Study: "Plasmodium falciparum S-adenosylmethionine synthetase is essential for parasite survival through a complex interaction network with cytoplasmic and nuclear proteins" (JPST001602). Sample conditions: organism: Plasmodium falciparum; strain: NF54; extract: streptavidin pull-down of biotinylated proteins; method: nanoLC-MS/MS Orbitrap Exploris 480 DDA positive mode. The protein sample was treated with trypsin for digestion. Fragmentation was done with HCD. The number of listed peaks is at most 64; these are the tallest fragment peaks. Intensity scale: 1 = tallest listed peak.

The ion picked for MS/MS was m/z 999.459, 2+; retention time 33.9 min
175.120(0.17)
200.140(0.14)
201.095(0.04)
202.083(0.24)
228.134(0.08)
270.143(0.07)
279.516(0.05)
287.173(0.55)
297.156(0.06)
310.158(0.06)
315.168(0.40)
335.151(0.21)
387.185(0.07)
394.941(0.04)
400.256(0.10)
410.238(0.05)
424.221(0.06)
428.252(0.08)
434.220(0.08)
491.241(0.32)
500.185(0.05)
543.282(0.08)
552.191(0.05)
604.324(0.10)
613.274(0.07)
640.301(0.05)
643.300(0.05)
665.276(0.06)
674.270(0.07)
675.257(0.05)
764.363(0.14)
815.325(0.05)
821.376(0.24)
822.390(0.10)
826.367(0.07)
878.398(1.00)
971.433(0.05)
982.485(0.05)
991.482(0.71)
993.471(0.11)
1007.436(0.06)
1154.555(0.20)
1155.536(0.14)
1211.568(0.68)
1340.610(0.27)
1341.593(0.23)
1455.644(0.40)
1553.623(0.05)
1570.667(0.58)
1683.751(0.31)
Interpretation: SGGILDDEGYLGGC[Carbamidomethyl]LGVC[Carbamidomethyl]R
ID confidence: 99%
Mods: carbamidomethylation on C14 and carbamidomethylation on C18
Calculated mass: 1996.8983 Da
Matched intensity: 81%
Bond coverage: 16 of 18
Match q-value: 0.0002
Neutral mass: 1996.903 Da
Residues the ladder does not order: S1-G3
Peak identities: y8 at 878.40, y9 at 991.48, y11 at 1211.57, y14 at 1570.67, a4 at 287.17, b4 at 315.17, y13 at 1455.64, y4 at 491.24, y15 at 1683.75, y12 at 1340.61, b3 at 202.08, y7 at 821.38, y2 at 335.15, y10 at 1154.56, y1 at 175.12, y6 at 764.36, y5 at 604.32, a5 at 400.26, int. GGI at 228.13, y3 at 434.22, b5 at 428.25, b6 at 543.28, b9-H2O at 826.37, b4-H2O at 297.16, b10 at 1007.44, y14-NH3 at 1553.62, b7-H2O at 640.30, b5-H2O at 410.24